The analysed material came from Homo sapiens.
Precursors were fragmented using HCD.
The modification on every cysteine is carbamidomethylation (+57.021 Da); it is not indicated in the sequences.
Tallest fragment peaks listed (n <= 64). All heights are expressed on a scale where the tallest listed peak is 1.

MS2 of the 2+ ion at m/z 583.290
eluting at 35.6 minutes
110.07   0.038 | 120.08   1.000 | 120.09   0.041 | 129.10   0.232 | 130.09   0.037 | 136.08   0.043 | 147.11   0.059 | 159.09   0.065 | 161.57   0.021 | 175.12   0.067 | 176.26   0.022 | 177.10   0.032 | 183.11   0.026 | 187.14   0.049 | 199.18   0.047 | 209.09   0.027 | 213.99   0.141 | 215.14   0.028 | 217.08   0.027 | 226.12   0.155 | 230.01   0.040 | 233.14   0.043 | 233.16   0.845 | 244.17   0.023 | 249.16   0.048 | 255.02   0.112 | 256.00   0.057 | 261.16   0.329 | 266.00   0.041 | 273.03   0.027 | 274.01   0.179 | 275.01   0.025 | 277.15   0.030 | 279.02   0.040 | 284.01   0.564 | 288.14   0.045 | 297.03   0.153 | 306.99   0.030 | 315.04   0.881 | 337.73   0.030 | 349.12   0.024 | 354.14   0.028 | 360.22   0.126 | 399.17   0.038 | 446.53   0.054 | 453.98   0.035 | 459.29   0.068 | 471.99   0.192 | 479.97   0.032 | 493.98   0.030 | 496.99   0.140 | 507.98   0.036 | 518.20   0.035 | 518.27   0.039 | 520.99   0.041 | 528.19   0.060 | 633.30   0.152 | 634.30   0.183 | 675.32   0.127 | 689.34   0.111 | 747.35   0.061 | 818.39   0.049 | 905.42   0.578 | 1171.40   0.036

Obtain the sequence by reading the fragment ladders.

The precursor's neutral mass is 1164.565 Da, given m/z 583.290 and charge 2+.

Start at 19.018 (water plus a proton) and follow the y series from the C-terminus:
y1 147.11: +128.09 = K
y3 360.22: +213.11 = a mass that would fit G + R, or N + V
y4 459.29: +99.07 = V
y6 689.34: +230.05 = perhaps D + D
y7 818.39: +129.05 = E
From the last y ion to the intact peptide (MH+): 347.18 = an unassigned stretch

b ions: N-terminus first, starting mass one proton (1.007):
b2 261.16: +260.15 = a mass that would fit F + L/I
b ion 905.42: +644.26 = an unassigned stretch
What is left from the last b ion to MH+ less water: 242.14 = a mass that would fit E + L/I, or K + N

b 261.16 plus y 818.39 differs from the neutral mass plus two protons by 87.03 = S
b 905.42 plus y 360.22 differs from the neutral mass plus two protons by 99.06 = V
b 905.42 plus y 147.11 differs from the neutral mass plus two protons by 114.05 = N

Combined: (260.15 Da)SE(230.05 Da)VVNK. These steps give only the mass of each gap.

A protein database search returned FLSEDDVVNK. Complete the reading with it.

260.15 = FL (calculated 260.152)
230.05 = DD (calculated 230.054)
Calculated mass 1164.566 Da; observed 1164.565 Da.

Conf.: 99%
Peak annotations: 120.08 [imm F]; 129.10 [y1-H2O]; 130.09 [y1-NH3]; 147.11 [y1]; 217.08 [internal SE]; 233.16 [a2]; 261.16 [b2]; 360.22 [y3]; 459.29 [y4]; 689.34 [y6]; 818.39 [y7]; 905.42 [b8]